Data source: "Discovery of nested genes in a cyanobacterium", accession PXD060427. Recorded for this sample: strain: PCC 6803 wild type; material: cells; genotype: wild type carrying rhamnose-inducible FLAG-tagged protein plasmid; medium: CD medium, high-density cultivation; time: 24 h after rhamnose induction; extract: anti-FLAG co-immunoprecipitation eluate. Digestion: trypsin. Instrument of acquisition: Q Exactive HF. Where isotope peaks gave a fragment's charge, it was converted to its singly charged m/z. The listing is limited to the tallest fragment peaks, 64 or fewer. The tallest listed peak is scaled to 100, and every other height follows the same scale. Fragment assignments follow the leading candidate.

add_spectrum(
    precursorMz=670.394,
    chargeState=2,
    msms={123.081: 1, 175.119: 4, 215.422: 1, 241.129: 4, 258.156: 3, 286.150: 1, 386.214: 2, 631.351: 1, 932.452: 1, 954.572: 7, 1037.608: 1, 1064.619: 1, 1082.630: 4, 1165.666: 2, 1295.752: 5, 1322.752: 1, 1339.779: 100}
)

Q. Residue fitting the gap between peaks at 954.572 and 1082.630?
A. With a residue mass of 128.059, glutamine (Q) matches the gap of 128.058.

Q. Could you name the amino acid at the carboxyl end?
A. R = arginine.

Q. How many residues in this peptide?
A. 11 amino acid residues.

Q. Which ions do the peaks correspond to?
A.
- y1+ +R, 175.12
- y5+, 631.35
- y8+ +PLI, 954.57
- y9+ +Q, 1082.63
- b2+ +TR, 258.16
- b3+ +Q, 386.21
- b9+, 1037.61
- b10+ +Q, 1165.67
- y2-NH3+, 286.15
- y9-H2O+, 1064.62
- b2-NH3+, 241.13
- prec+, 1339.78

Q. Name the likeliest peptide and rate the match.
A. TRQPLINTLQR
Certainty: 99%
Other possibilities: none found

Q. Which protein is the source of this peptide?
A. Small ribosomal subunit protein uS8 (rpsH, P73307), residues 70 to 80.

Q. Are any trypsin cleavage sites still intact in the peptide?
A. The count is 1, after R2.

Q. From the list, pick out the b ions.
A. b2, b3, b9 and b10.

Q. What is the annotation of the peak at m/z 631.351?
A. The ion at m/z 631.351 is y5+, corresponding to the last 5 residues (NTLQR), charge 1+.